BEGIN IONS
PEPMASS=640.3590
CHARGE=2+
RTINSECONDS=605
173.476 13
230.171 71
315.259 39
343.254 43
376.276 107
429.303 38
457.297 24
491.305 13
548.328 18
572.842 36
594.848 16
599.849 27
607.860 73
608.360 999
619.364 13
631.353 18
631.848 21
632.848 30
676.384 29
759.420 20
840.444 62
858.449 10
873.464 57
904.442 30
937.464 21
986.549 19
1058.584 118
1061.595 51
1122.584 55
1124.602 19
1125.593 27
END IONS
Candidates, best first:
#1 [TMT6plex]-INM[Oxidation]GAGN[Deamidated]K[TMT6plex] - 0.99
Modified residues: a TMT 6/10/11-plex tag on the N-terminus, oxidation on M3, deamidation on N7 and a TMT 6/10/11-plex tag on K8
Chemical formula: C48[13C]8H96N12[15N]2O17S
Theoretical neutral mass: 1278.7008 Da
Intensity explained: 77%
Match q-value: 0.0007
From protein: Vegetative cell wall protein gp1 (GP1, Q9FPQ6)
Residues: 534-541
Taxon: Chlamydomonas reinhardtii
Ion assignments:
- intact tag, 230.171
- a1, 315.259
- b1, 343.254
- y1, 376.276
- a2, 429.303
- b2, 457.297
- y2, 491.305
- y3, 548.328
- prec-CH4SO++, 608.360
- y4, 619.364
- prec-H2O++, 631.353
- prec-NH3++, 631.848
- y5, 676.384
- y6-CH4SO, 759.420
- b7-CH4SO, 840.444
- y7-CH4SO, 873.464
- b7, 904.442
- y7, 937.464

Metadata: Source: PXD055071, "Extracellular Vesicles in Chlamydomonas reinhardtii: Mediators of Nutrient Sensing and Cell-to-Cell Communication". In terms of species, the sample is from Chlamydomonas reinhardtii. Experimental condition: material: extracellular vesicles from culture medium. The enzyme used for digestion was trypsin. Instrument = Orbitrap Fusion; fragmentation = HCD.